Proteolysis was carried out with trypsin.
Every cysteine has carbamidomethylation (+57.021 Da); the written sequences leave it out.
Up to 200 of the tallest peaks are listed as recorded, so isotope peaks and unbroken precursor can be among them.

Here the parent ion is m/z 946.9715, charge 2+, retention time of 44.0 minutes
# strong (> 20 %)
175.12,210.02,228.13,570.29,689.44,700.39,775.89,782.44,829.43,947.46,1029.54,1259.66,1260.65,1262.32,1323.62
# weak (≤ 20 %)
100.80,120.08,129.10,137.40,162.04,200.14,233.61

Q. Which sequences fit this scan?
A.
  NLDNLFM[Oxidation]TVEHFLQR 0.99

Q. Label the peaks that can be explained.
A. [(175.12, "y1"), (700.39, "y5"), (829.43, "y6"), (1029.54, "y8"), (775.89, "y12^2+"), (228.13, "b2"), (570.29, "b5"), (1259.66, "y10-64"), (200.14, "a2"), (120.08, "imm(F)")]

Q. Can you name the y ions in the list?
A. y1, y5, y6, y8 and y12.

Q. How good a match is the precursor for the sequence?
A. +1.8 ppm, based on a calculated m/z of 946.9698.

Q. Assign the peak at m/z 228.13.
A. m/z 228.13 represents b2, namely the first 2 residues (NL), charge 1+.